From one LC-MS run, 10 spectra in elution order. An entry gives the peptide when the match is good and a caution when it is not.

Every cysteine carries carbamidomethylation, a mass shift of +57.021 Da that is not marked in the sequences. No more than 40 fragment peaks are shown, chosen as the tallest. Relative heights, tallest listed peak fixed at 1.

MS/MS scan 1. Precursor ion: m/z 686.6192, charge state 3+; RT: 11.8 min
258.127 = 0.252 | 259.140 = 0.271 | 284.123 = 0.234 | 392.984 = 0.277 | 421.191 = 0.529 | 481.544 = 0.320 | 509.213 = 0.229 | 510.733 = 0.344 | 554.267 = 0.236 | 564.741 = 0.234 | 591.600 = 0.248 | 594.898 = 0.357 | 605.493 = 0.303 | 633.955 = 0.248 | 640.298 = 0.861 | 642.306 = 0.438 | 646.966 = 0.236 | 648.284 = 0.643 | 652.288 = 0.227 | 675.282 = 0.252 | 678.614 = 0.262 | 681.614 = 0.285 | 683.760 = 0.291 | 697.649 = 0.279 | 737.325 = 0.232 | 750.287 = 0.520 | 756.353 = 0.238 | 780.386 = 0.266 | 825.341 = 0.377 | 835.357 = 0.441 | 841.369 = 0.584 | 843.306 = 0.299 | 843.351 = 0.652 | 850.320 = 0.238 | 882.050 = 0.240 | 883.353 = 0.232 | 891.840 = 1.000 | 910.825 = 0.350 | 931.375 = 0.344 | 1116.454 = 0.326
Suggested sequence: FKPGES[Phospho]FGGETSNSGDPHK
Chance of being right: 0.70
Alternatives: FKPGESFGGET[Phospho]SNSGDPHK, probability 0.05; none of these, probability 0.25
Matched peaks under the best match:
| m/z | ion |
|---|---|
| 640.298 | y6 |
| 841.369 | y8 |
| 421.191 | y8^2 |
| 564.741 | y11^2 |
| 750.287 | y14^2 |
| 843.306 | y16^2 |
| 891.840 | y17^2 |
| 594.898 | y17^3 |
| 737.325 | y7-NH3 |
| 259.140 | b2-NH3 |
| 284.123 | int(PGE) |

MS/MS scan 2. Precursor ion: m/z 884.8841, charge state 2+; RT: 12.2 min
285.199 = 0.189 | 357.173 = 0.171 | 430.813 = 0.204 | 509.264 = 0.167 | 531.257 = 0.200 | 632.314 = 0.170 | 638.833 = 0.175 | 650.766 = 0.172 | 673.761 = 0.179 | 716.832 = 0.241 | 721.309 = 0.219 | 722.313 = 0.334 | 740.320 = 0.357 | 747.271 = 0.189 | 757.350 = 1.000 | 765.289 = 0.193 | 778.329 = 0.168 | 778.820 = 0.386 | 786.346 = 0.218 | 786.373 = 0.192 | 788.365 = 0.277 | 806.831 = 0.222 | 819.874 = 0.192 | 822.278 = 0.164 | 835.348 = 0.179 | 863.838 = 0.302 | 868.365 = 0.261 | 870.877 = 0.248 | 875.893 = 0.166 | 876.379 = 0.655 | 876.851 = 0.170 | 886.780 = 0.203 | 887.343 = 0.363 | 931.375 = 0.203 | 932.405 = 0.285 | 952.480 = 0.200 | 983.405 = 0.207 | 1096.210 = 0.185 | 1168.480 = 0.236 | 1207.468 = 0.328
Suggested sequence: LVAGEMGQN[Ammonia-loss]EPDQGGQR
Chance of being right: 0.20
Alternatives: LVAGEMGQNEPDQ[Ammonia-loss]GGQR, probability 0.10; LVAGEMGQNEPDQGGQ[Ammonia-loss]R, probability 0.10; none of these, probability 0.60
Matched peaks under the best match:
| m/z | ion |
|---|---|
| 757.350 | y7 |
| 983.405 | y9 |
| 1168.480 | y11 |
| 778.820 | y15^2 |
| 786.373 | b8 |
| 740.320 | y7-NH3 |
| 1207.468 | b12-NH3 |
| 875.893 | precursor-H2O^2 |
| 876.379 | precursor-NH3^2 |
| 357.173 | int(VAGE) |

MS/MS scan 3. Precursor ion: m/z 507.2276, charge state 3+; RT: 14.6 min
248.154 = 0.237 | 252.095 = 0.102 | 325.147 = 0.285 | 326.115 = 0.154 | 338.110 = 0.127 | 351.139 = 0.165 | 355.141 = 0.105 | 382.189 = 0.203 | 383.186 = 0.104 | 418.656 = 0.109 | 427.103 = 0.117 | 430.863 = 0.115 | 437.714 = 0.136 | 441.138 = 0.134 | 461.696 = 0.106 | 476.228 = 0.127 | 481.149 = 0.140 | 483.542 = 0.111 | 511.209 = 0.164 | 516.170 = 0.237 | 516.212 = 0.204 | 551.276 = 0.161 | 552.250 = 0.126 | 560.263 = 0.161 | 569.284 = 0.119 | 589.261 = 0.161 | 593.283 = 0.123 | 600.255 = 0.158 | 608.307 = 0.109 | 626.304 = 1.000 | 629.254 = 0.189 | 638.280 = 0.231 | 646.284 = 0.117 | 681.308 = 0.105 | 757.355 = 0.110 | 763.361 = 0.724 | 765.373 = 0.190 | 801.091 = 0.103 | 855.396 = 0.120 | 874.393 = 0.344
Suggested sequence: GET[Dehydrated]MDLQHGSSFTK
Chance of being right: 0.25
Alternatives: GE[Dehydrated]TMDLQHGSSFTK, probability 0.15; none of these, probability 0.60
Matched peaks under the best match:
| m/z | ion |
|---|---|
| 248.154 | y2 |
| 569.284 | y5 |
| 626.304 | y6 |
| 763.361 | y7 |
| 382.189 | y7^2 |
| 560.263 | y10^2 |
| 516.170 | b5 |
| 629.254 | b6 |
| 551.276 | y5-H2O |
| 552.250 | y5-NH3 |
| 608.307 | y6-H2O |
| 874.393 | y8-NH3 |
| 252.095 | b3-H2O |
| 511.209 | b10-NH3^2 |

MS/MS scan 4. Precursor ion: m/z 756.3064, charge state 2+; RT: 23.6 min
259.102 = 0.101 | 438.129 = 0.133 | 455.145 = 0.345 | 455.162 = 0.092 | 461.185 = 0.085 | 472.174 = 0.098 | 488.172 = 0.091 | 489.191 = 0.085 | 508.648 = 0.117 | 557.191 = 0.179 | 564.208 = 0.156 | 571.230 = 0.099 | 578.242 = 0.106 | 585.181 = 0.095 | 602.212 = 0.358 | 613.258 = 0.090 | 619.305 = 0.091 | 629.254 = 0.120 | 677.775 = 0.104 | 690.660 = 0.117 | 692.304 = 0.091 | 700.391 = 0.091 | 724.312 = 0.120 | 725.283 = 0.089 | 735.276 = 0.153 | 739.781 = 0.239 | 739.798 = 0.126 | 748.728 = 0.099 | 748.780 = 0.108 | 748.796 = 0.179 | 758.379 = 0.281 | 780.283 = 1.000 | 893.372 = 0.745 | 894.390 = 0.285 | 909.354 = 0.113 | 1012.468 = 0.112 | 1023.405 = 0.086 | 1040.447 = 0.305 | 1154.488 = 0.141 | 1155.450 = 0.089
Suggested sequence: GN[Deamidated]ANNFLSENDCR
Chance of being right: 0.65
Alternatives: GNAN[Deamidated]NFLSENDCR, probability 0.20; none of these, probability 0.15
Matched peaks under the best match:
| m/z | ion |
|---|---|
| 564.208 | y4 |
| 780.283 | y6 |
| 893.372 | y7 |
| 1040.447 | y8 |
| 1154.488 | y9 |
| 472.174 | b5 |
| 1023.405 | y8-NH3 |
| 455.145 | b5-NH3 |
| 602.212 | b6-NH3 |

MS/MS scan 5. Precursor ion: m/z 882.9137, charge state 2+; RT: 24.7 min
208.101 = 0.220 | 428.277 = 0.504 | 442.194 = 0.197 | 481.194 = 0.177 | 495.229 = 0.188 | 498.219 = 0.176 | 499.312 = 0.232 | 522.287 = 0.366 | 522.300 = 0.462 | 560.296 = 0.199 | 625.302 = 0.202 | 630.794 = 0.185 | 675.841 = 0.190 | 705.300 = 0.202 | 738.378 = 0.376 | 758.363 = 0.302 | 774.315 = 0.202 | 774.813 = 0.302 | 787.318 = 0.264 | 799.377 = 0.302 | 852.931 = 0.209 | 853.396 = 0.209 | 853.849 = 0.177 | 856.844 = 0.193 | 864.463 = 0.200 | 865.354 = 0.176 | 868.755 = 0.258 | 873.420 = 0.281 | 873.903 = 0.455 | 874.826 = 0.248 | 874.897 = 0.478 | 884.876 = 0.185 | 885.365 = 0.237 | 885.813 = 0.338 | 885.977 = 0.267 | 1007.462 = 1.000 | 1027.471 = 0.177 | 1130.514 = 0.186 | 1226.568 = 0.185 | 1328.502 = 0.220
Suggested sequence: EIGDTNKPGN[Deamidated]TDFSIR
Chance of being right: 0.80
Alternatives: none of these, probability 0.20
Matched peaks:
| m/z | ion |
|---|---|
| 522.300 | y4 |
| 738.378 | y6 |
| 853.396 | y7 |
| 1007.462 | y9 |
| 625.302 | y11^2 |
| 675.841 | y12^2 |
| 758.363 | b7 |
| 1027.471 | b10 |
| 495.229 | y9-H2O^2 |
| 498.219 | b5-H2O |
| 873.903 | precursor-H2O^2 |

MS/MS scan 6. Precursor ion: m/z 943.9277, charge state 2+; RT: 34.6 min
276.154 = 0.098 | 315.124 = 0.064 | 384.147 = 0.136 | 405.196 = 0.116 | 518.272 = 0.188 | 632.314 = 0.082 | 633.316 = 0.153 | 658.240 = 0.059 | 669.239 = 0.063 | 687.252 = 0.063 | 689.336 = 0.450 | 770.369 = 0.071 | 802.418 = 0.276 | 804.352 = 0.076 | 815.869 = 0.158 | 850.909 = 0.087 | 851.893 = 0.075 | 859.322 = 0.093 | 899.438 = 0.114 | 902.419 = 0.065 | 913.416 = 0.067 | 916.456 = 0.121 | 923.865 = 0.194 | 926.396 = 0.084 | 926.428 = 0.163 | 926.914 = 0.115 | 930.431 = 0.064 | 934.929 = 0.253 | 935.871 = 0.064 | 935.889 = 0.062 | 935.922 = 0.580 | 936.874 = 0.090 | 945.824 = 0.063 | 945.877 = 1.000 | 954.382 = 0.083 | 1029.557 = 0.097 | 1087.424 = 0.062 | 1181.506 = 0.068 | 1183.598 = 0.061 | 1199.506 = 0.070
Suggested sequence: DAAGS[Dehydrated]SSEGNLNLGNLEEK
Chance of being right: 0.25
Alternatives: DAAGSS[Dehydrated]SEGNLNLGNLEEK, probability 0.20; DAAGSSS[Dehydrated]EGNLNLGNLEEK, probability 0.20; DAAGSSSE[Dehydrated]GNLNLGNLEEK, probability 0.15; none of these, probability 0.20
Matched peaks under the best match:
| m/z | ion |
|---|---|
| 276.154 | y2 |
| 405.196 | y3 |
| 518.272 | y4 |
| 632.314 | y5 |
| 689.336 | y6 |
| 802.418 | y7 |
| 916.456 | y8 |
| 1029.557 | y9 |
| 850.909 | y17^2 |
| 315.124 | b4 |
| 384.147 | b5 |
| 687.252 | b8 |
| 899.438 | y8-NH3 |
| 1183.598 | y11-NH3 |
| 669.239 | b8-H2O |
| 954.382 | b11-NH3 |
| 1181.506 | b13-NH3 |
| 934.929 | precursor-H2O^2 |

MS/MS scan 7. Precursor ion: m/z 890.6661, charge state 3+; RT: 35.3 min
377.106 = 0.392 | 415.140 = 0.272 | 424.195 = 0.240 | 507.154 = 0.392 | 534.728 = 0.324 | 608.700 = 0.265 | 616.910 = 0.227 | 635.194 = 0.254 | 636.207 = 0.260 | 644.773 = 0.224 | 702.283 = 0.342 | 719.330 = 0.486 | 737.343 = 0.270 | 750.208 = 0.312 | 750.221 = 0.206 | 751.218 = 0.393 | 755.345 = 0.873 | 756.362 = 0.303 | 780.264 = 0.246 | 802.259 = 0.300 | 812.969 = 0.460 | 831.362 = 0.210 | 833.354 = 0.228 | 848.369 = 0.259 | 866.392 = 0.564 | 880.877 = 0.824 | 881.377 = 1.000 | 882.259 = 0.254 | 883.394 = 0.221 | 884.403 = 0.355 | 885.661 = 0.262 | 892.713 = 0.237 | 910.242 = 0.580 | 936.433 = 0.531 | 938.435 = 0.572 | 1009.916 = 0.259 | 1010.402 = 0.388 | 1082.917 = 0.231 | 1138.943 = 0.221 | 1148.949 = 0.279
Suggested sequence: DTCEEDCPGSTMGYMAQST[Dehydrated]QYEK
Chance of being right: 0.15
Alternatives: DTCEEDCPGSTMGYMAQS[Dehydrated]TQYEK, probability 0.10; DTCEEDCPGSTMGYMAQSTQYE[Dehydrated]K, probability 0.10; none of these, probability 0.65
Matched peaks under the best match:
| m/z | ion |
|---|---|
| 737.343 | y6 |
| 936.433 | y8 |
| 880.877 | y16^2 |
| 1082.917 | y19^2 |
| 377.106 | b3 |
| 635.194 | b5 |
| 750.221 | b6 |
| 910.242 | b7 |
| 719.330 | y6-H2O |
| 848.369 | y7-NH3 |
| 424.195 | y7-H2O^2 |
| 1009.916 | y18-NH3^2 |
| 1138.943 | y20-NH3^2 |
| 881.377 | y16^2+i |

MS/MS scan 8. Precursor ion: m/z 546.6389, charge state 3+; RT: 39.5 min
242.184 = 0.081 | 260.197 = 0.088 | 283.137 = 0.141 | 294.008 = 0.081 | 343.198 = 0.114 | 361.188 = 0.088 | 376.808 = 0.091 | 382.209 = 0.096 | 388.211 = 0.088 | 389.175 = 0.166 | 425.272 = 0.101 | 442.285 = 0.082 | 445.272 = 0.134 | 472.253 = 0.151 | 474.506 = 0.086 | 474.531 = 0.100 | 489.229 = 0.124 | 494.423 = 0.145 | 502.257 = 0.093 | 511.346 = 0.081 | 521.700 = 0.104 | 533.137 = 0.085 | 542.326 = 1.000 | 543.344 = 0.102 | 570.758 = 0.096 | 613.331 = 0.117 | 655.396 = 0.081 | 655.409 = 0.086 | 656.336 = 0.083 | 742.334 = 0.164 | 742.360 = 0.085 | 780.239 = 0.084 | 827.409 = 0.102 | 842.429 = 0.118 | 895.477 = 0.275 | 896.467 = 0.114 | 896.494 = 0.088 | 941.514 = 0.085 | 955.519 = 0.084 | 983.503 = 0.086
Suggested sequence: LKPQYLE[Dehydrated]ELPGQLK
Chance of being right: 0.20
Alternatives: LKPQYLEE[Dehydrated]LPGQLK, probability 0.20; none of these, probability 0.60
Matched peaks under the best match:
| m/z | ion |
|---|---|
| 260.197 | y2 |
| 445.272 | y4 |
| 542.326 | y5 |
| 655.409 | y6 |
| 895.477 | y8 |
| 242.184 | b2 |
| 983.503 | b8 |
| 613.331 | b5-NH3 |
| 955.519 | a8 |
| 283.137 | int(PGQ) |
| 502.257 | int(PQYL) |
| 742.334 | int(PQYLE[Dehydrated]E) |

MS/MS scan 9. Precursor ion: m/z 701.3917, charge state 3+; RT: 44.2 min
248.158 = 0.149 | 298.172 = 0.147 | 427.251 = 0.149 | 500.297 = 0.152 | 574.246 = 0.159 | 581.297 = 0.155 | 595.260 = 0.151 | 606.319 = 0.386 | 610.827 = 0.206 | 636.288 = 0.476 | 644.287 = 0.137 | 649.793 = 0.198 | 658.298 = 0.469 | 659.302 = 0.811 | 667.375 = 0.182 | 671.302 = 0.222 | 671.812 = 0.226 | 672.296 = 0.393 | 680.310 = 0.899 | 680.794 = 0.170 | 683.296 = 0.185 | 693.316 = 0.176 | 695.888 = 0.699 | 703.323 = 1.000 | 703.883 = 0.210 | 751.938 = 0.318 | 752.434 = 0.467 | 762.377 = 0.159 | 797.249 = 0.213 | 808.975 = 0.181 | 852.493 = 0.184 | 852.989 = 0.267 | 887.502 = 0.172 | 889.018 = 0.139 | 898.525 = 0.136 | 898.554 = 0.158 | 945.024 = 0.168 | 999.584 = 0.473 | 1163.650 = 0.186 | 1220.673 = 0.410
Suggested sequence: no confident match

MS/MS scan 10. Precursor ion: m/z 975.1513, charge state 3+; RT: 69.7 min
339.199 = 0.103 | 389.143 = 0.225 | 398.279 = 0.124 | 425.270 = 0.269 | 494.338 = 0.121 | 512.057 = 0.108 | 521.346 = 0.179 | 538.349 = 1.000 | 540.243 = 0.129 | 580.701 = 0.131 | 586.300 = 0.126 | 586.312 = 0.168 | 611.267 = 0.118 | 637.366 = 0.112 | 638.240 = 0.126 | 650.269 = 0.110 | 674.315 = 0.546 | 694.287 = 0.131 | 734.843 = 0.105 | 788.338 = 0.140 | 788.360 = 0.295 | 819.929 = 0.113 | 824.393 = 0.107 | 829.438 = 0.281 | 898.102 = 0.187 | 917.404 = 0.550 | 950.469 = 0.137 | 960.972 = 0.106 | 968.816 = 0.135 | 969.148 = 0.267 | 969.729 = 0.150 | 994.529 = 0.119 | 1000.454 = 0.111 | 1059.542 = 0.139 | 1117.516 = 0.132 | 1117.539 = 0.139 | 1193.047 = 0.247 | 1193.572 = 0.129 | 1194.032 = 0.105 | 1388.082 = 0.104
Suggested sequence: ITPLLPSQNPSPLQTSMSLENPTWDR isolated at M+1
Chance of being right: 0.60
Alternatives: none of these, probability 0.40
Matched peaks:
| m/z | ion |
|---|---|
| 674.315 | y5 |
| 788.360 | y6 |
| 917.404 | y7 |
| 1117.539 | y9 |
| 1193.047 | y21^2 |
| 425.270 | b4 |
| 538.349 | b5 |
| 968.816 | precursor-H2O^3 |
| 969.148 | precursor-NH3^3 |
| 339.199 | int(PLQ) |
| 611.267 | int(PSQNPS) |

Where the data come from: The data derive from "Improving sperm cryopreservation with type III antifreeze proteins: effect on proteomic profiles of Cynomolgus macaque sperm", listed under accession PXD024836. Proteolytic enzyme: trypsin. Which instrument? timsTOF Pro.